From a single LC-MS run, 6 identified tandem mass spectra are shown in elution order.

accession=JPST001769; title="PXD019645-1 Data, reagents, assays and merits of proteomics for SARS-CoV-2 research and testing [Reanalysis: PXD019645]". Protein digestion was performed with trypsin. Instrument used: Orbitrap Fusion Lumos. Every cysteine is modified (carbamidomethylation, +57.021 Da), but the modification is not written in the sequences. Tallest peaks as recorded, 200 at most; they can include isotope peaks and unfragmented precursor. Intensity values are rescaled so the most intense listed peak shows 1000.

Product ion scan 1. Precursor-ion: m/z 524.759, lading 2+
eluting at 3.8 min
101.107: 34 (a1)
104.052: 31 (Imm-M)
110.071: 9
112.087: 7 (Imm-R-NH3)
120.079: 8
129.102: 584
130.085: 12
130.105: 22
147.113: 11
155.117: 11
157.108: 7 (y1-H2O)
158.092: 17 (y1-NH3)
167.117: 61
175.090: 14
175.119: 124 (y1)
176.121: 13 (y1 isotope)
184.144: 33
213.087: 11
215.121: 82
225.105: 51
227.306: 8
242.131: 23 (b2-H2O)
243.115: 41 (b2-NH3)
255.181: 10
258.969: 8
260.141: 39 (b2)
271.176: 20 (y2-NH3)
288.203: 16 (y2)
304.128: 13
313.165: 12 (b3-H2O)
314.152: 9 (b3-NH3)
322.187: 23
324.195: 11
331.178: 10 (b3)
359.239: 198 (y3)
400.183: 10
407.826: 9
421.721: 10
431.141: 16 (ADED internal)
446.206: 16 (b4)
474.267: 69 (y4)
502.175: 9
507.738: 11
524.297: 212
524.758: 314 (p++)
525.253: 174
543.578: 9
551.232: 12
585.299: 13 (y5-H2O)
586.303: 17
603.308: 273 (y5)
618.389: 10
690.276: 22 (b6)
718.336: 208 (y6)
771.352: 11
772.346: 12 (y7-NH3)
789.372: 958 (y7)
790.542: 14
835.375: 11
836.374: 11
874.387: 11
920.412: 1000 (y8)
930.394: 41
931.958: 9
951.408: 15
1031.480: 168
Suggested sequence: KMADEDALR, near certain
Theoretical neutral mass: 1047.5019 Da
Share of listed intensity explained: 67%
Bonds covered: 8 of 8

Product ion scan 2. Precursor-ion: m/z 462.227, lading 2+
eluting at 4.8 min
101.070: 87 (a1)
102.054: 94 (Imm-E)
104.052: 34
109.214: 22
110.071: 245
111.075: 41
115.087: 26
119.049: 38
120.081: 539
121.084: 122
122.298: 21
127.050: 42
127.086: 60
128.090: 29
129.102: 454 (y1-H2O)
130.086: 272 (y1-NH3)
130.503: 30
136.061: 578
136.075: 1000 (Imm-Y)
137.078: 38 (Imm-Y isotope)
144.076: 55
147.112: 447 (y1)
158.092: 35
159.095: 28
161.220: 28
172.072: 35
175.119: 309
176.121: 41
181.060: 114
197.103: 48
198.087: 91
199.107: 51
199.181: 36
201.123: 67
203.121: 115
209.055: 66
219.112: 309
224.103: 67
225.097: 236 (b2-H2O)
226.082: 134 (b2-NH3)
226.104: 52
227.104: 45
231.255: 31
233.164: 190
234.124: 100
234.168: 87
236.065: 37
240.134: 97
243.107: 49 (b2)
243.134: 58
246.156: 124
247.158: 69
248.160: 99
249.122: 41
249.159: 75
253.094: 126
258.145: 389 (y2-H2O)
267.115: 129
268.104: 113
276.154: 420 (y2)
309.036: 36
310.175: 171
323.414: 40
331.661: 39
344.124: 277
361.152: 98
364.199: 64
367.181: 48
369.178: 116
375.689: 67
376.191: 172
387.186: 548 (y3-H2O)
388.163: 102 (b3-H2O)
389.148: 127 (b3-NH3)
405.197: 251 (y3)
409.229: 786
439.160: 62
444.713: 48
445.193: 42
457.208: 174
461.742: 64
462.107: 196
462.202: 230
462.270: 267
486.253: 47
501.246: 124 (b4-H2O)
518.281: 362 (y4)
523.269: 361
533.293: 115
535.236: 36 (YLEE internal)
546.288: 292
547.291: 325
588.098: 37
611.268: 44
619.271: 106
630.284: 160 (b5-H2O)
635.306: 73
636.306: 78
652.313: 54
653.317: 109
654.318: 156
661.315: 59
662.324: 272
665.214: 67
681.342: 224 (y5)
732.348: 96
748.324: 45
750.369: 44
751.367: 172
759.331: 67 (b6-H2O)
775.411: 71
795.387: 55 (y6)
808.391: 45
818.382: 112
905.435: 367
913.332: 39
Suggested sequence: QNYLEEK, near certain
Theoretical neutral mass: 922.4396 Da
Share of listed intensity explained: 34%
Bonds covered: 6 of 6

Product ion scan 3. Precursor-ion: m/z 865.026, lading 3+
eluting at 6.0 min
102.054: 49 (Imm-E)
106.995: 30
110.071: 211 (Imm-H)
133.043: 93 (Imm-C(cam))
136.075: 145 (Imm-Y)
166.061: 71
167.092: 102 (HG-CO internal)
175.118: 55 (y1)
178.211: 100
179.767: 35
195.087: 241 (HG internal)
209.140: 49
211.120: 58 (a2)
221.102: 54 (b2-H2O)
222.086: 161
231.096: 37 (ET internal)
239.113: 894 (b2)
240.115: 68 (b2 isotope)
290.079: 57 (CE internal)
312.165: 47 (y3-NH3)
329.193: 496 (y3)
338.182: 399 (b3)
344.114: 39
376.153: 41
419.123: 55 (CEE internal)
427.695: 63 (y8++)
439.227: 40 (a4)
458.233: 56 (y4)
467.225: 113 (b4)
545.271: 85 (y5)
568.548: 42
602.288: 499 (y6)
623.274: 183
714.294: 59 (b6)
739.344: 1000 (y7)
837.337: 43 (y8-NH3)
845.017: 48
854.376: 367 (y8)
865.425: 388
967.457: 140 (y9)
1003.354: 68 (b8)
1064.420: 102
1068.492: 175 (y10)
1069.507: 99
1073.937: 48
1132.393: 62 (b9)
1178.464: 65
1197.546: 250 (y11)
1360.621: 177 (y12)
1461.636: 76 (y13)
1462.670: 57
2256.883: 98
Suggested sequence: THVESCCEETYETLDHGSEPGR, near certain
Theoretical neutral mass: 2592.0493 Da
Share of listed intensity explained: 79%
Bonds covered: 17 of 21

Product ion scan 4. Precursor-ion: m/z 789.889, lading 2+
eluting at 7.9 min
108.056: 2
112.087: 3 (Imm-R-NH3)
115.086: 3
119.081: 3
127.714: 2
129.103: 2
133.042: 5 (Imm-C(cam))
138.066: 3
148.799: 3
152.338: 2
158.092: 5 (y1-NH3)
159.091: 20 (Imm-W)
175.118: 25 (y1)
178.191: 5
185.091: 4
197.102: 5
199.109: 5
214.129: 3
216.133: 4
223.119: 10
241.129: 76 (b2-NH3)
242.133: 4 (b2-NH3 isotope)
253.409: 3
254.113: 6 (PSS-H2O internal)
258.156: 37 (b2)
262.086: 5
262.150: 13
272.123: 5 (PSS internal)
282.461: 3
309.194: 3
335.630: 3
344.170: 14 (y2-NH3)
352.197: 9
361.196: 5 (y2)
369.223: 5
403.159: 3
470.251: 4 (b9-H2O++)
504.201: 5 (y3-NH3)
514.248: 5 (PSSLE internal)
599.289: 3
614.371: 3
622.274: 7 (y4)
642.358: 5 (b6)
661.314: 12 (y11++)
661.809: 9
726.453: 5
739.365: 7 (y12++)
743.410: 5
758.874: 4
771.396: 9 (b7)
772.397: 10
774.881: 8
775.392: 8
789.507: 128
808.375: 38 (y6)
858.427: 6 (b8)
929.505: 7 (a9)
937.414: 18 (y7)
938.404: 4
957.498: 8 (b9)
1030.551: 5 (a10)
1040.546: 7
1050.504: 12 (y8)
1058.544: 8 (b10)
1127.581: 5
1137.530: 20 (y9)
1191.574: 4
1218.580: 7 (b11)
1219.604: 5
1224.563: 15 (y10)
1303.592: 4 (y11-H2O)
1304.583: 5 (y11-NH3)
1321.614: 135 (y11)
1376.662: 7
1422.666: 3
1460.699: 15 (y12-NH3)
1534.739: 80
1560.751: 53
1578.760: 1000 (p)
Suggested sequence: TRPSSLESVTCWR, near certain
Theoretical neutral mass: 1577.7620 Da
Share of listed intensity explained: 77%
Bonds covered: 12 of 12

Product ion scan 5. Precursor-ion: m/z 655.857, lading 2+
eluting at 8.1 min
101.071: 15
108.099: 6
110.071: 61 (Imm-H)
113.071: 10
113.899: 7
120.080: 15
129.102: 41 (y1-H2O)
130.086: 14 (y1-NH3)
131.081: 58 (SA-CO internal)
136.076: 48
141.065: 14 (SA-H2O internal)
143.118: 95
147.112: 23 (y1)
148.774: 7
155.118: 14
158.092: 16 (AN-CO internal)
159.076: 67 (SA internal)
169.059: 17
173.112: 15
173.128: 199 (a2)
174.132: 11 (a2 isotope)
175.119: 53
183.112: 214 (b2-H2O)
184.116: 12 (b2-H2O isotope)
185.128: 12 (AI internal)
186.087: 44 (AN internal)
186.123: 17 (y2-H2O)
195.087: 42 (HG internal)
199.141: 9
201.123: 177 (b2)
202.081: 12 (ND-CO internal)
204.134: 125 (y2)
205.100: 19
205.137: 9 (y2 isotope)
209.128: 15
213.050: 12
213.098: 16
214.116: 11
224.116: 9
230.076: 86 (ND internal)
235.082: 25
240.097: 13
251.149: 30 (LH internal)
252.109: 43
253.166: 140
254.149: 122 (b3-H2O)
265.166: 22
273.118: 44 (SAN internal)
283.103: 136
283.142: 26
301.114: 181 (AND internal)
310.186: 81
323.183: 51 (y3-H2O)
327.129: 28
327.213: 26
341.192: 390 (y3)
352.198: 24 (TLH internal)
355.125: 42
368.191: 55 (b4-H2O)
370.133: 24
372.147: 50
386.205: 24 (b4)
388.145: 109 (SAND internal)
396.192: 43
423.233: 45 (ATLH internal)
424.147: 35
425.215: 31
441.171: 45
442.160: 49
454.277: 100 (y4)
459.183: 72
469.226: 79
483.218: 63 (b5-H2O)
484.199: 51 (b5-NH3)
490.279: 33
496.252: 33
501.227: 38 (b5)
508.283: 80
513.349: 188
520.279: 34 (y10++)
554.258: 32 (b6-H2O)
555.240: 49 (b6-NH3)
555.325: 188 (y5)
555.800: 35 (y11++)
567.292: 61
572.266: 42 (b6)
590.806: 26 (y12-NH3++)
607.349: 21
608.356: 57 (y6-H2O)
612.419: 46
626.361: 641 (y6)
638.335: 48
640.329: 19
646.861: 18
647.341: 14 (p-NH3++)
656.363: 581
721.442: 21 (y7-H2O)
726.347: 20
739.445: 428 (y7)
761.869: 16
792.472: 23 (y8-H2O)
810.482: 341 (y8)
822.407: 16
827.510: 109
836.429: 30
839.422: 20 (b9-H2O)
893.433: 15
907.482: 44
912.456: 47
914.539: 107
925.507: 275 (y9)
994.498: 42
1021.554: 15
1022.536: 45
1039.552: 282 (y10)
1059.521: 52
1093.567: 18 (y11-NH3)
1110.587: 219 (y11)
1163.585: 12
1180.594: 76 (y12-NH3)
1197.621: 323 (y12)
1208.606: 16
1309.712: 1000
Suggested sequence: ISANDAIATLHGK, near certain
Theoretical neutral mass: 1309.6990 Da
Share of listed intensity explained: 58%
Bonds covered: 12 of 12

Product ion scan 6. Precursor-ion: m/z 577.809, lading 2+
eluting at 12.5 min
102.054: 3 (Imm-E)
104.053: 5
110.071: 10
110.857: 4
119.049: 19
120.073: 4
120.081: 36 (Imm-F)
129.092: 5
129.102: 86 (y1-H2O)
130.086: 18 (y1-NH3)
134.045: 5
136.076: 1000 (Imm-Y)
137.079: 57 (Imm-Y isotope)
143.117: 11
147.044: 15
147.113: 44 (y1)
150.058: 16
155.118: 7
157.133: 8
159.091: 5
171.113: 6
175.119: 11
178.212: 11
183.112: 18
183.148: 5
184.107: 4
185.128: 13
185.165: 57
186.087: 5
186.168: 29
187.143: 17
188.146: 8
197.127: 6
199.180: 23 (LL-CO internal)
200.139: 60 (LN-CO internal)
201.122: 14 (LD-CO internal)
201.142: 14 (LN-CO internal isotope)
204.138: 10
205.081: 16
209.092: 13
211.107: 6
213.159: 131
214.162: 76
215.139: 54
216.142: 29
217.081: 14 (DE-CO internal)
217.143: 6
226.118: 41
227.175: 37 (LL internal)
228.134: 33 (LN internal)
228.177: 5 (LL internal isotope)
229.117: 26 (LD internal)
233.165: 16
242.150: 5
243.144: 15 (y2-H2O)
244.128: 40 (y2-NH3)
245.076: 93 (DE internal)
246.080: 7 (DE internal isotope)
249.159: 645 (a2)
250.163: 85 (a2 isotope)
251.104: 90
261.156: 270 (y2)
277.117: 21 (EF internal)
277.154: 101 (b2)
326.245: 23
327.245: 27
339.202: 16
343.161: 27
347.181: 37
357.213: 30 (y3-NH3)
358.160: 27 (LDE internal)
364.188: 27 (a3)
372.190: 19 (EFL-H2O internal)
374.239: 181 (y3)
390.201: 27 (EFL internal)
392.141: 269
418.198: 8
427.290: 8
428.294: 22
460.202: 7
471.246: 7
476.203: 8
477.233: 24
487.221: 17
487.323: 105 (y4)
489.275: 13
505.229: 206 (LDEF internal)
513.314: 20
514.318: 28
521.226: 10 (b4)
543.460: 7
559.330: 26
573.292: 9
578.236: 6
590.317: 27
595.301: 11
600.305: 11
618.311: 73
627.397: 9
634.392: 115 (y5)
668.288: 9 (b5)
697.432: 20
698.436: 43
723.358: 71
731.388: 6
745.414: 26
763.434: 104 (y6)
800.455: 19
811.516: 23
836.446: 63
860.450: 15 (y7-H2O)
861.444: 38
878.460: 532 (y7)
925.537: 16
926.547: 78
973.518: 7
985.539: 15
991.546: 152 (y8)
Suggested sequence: YLDEFLLNK, near certain
Theoretical neutral mass: 1153.6019 Da
Share of listed intensity explained: 69%
Bonds covered: 8 of 8